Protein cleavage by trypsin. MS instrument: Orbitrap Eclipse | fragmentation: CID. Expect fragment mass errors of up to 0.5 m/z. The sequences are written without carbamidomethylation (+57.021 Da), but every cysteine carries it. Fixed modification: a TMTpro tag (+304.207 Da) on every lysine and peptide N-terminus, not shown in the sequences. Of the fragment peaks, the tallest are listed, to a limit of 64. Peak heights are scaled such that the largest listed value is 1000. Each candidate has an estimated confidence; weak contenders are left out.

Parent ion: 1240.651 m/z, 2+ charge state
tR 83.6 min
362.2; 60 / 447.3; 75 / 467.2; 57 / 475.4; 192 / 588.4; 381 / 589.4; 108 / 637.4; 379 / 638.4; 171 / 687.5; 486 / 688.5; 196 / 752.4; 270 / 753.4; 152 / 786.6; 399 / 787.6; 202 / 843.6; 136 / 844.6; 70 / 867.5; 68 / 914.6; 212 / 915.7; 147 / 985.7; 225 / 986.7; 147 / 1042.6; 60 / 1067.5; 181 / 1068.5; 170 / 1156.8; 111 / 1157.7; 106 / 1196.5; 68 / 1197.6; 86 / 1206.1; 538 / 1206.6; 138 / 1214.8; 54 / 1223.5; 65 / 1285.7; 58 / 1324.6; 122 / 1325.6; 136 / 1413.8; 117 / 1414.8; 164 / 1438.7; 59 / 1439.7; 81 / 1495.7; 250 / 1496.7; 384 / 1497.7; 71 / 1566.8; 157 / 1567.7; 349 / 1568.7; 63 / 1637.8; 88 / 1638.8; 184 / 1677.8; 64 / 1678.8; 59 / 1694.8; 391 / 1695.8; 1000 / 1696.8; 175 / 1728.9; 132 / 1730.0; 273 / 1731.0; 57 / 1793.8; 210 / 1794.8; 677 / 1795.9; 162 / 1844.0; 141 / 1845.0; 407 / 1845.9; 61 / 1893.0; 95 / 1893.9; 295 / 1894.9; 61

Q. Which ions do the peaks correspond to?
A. y3+ +YER = 467.2, y5+ +AV = 637.4, y6+ +D = 752.4, y7+ +D = 867.5, y9+ +SL = 1067.5, y10+ +E = 1196.5, y12+ +GA = 1324.6, y13+ +N = 1438.7, y14+ +G = 1495.7, y15+ +A = 1566.8, y16+ +A = 1637.8, y17+ +G = 1694.8, y18+ +V = 1793.8, y19+ +V = 1893.0, b1+ +G = 362.2, b2+ +I = 475.4, b3+ +L = 588.4, b4+ +V = 687.5, b5+ +V = 786.6, b6+ +G = 843.6, b7+ +A = 914.6, b8+ +A = 985.7, b9+ +G = 1042.6, b10+ +N = 1156.8, b13+ +GAE = 1413.8, b16+ +SLD = 1728.9, b17+ +D = 1844.0, y17-NH3+ = 1677.8, a2+ = 447.3, b3+ isotope = 589.4, y5+ isotope = 638.4, b4+ isotope = 688.5, y6+ isotope = 753.4, b5+ isotope = 787.6, b6+ isotope = 844.6, b7+ isotope = 915.7, b8+ isotope = 986.7, y17-NH3+ isotope = 1678.8

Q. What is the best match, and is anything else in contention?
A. GILVVGAAGNGAESLDDAVYER (very strong, 99%)

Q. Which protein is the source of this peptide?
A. Putative serine protease (KY5_1493, A0A291Q463), residues 326 to 347.

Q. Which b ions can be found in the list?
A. b1, b2, b3, b4, b5, b6, b7, b8, b9, b10, b13, b16 and b17.

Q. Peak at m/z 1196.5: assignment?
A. Peak at m/z 1196.5, assigned y10+: the last 10 residues (ESLDDAVYER), charge 1+.